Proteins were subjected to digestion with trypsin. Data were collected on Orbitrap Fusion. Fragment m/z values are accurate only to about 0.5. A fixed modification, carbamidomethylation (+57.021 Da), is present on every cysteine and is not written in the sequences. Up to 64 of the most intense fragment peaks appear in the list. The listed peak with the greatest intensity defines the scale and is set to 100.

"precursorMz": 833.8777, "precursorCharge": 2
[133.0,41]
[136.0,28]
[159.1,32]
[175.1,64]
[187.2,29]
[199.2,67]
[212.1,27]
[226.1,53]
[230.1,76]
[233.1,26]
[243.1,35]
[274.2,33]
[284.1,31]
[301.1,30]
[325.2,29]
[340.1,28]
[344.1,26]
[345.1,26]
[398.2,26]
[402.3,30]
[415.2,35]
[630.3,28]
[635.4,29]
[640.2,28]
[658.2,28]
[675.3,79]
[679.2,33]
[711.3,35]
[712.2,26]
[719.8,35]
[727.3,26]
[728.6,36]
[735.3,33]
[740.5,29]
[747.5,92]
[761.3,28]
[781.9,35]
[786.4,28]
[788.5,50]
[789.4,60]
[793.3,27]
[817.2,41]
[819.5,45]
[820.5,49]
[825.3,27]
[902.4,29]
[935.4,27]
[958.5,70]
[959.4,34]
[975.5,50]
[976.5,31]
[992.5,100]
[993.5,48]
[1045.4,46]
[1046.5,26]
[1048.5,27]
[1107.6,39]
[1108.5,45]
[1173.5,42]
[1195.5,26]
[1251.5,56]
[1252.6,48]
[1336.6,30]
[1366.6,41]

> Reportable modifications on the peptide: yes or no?
Modifications to report: none.

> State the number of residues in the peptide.
Number of residues: 15.

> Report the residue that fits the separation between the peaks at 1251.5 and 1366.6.
They sit 115.1 apart, and that matches aspartate (D) (residue mass 115.0).

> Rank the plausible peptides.
1. NDADGSDGFLWNSLR (99%)

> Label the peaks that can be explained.
175.1 is y1 | 788.5 is y6 | 935.4 is y7 | 992.5 is y8 | 1107.6 is y9 | 1251.5 is y11 | 1366.6 is y12 | 719.8 is y13(2+) | 230.1 is b2 | 301.1 is b3 | 212.1 is b2-18 | 284.1 is b3-17 | 398.2 is b4-18 | 658.2 is b7-17 or y5-17 | 675.3 is y5 or b7 | 159.1 is immonium W | 993.5 is y8 13C | 1252.6 is y11 13C